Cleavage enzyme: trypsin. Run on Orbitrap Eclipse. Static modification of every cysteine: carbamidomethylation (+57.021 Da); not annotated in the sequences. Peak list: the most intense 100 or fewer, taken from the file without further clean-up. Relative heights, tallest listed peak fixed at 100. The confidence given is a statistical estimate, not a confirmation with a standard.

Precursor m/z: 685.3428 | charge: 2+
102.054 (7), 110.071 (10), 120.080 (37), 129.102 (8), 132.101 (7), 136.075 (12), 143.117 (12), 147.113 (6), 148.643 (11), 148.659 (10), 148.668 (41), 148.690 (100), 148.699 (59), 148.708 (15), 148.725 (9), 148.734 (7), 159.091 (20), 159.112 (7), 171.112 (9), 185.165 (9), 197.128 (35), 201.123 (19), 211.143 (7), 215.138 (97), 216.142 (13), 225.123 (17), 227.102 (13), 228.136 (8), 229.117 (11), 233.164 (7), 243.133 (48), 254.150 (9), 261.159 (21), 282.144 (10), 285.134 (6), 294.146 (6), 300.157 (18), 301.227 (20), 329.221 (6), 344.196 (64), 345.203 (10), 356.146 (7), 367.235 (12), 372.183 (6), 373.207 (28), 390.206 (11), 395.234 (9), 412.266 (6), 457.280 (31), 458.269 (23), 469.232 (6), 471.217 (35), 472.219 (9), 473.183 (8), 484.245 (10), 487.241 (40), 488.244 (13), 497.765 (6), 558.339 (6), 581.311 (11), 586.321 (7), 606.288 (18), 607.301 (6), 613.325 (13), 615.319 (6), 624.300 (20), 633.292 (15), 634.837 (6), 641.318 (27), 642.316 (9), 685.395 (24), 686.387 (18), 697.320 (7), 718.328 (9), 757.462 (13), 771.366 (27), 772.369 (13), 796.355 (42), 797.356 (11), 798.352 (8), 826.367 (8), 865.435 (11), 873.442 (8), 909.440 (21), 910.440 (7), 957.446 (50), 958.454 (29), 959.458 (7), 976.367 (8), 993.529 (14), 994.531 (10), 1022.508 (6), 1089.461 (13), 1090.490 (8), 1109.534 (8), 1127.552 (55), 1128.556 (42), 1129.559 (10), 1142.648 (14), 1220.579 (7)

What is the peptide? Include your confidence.
EIGLWFHPEEL
How sure: very strong, 99%
Not ruled out: -

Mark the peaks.
102.054 a1; 110.071 imm. H; 120.080 imm. F; 132.101 y1; 159.091 imm. W; 215.138 a2; 216.142 a2+i; 225.123 b2-H2O; 243.133 b2; 282.144 b3-H2O; 300.157 b3; 356.146 internal-PEE; 372.183 y3-H2O; 395.234 b4-H2O; 469.232 y4-H2O; 471.217 internal-WFH; 472.219 internal-WFH+i; 487.241 y4; 488.244 y4+i; 581.311 b5-H2O; 606.288 y5-H2O; 624.300 y5; 771.366 y6; 772.369 y6+i; 865.435 b7-H2O; 957.446 y7; 958.454 y7+i; 959.458 y7+2i; 1109.534 b9; 1127.552 y9; 1128.556 y9+i; 1129.559 y9+2i; 1220.579 b10-H2O